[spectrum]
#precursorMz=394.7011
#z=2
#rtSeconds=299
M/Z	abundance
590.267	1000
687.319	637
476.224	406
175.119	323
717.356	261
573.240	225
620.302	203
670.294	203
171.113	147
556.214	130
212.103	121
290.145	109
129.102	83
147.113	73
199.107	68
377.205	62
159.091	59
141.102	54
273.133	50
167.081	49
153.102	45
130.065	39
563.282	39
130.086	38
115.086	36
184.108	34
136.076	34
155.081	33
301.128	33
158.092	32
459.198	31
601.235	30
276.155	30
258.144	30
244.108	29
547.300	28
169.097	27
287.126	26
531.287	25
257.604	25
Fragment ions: 147.113 y1 | 276.155 y2 | 377.205 y3 | 563.282 y4 | 620.302 y5 | 717.356 y6 | 169.097 b2 | 129.102 y1-H2O | 130.086 y1-NH3 | 258.144 y2-H2O | 141.102 a2 | 159.091 immonium W
Interpretation: APGWTEK
Chance of being right: 99%
Modified residues: none; Calculated monoisotopic mass: 787.3865 Da; Precursor error: +1.5 ppm; Explained intensity: 20%; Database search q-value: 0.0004; Precursor neutral mass: 787.388 Da; Stretches of unproven order: none

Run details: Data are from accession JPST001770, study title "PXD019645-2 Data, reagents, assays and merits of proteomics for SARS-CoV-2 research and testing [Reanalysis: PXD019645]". Enzymatic digestion was performed using trypsin. Spectra from Orbitrap Fusion Lumos.